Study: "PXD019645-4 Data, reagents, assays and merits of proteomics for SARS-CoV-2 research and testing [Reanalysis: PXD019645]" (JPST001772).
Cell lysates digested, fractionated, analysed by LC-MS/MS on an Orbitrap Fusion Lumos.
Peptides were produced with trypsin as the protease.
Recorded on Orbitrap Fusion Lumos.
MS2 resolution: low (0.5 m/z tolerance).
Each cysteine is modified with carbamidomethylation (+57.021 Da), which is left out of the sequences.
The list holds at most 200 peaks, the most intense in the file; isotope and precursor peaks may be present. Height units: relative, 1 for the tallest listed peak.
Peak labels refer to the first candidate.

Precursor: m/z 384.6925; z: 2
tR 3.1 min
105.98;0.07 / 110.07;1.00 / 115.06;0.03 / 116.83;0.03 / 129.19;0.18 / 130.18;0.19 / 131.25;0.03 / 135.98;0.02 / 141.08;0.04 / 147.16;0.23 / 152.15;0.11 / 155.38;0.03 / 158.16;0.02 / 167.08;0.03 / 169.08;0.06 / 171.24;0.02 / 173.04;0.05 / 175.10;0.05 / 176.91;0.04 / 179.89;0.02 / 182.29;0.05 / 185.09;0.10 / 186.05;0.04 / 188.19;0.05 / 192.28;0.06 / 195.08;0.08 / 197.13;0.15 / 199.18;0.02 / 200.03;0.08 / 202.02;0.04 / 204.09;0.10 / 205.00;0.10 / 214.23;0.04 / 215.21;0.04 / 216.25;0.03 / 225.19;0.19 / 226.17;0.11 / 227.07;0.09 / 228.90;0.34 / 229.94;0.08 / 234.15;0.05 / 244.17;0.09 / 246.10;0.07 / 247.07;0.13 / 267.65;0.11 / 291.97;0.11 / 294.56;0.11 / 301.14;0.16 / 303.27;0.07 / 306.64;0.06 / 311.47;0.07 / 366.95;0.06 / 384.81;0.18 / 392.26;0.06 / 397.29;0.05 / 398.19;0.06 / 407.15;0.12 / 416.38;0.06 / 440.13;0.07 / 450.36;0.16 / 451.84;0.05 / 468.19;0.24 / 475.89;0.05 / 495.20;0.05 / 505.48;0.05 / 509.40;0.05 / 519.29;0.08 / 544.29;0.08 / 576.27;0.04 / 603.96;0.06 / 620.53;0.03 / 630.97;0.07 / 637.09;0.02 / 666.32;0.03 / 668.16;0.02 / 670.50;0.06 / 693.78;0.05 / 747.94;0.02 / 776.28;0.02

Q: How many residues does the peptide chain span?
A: A total of 7 residues.

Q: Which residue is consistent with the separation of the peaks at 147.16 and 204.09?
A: The spacing comes out at 56.93. That corresponds to glycine (G), residue mass 57.02.

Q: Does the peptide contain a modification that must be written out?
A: No.

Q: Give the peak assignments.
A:
ion	m/z
y1	147.16
y2	204.09
y3	301.14
y5	544.29
b2	225.19
b4	468.19
y1-NH3	130.18
a2	197.13

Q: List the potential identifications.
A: HSWGPGK
Assignment confidence: firm
Alternative assignments: none